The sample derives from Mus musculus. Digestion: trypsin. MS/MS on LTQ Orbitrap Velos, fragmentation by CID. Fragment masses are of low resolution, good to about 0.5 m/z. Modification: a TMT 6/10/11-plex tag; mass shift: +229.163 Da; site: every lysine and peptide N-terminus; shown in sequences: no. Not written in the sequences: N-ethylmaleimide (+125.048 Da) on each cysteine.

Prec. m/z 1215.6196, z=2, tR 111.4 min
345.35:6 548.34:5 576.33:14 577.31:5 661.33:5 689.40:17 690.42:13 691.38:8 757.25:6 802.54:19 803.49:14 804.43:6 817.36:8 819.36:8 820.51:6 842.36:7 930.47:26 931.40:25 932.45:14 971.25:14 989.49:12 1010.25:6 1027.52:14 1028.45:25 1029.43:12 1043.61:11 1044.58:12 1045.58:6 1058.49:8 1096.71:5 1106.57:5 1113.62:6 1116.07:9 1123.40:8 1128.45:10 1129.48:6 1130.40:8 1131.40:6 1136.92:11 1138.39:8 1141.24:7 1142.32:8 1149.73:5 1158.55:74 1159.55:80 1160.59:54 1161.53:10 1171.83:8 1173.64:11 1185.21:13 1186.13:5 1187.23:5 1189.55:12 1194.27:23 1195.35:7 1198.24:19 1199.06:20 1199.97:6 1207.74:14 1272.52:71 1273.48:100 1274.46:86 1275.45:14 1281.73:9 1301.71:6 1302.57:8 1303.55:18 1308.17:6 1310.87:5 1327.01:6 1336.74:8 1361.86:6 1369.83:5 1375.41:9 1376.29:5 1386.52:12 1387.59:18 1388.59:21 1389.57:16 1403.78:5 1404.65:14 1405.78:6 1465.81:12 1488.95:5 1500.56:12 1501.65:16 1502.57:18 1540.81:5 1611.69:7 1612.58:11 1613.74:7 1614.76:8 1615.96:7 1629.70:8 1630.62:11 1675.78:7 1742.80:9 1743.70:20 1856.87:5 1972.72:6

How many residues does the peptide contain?
Peptide length = 19 residues.

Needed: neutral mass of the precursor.
The m/z less the proton mass (1.00728), all multiplied by 2, is 2429.225 Da.

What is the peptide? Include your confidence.
- TNMLLQLDGSTPICEDIGR - 99%

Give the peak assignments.
y3 at 345.35, y6 at 817.36, y8 at 1027.52, y9 at 1128.45, y11 at 1272.52, y12 at 1387.59, y13 at 1500.56, b3 at 576.33, b4 at 689.40, b5 at 802.54, b7 at 1043.61, b8 at 1158.55, b10 at 1302.57, b11 at 1403.78, y14-17 at 1611.69, a3 at 548.34, a4 at 661.33, y7 or b6 at 930.47, b3 13C at 577.31, y9 13C at 1129.48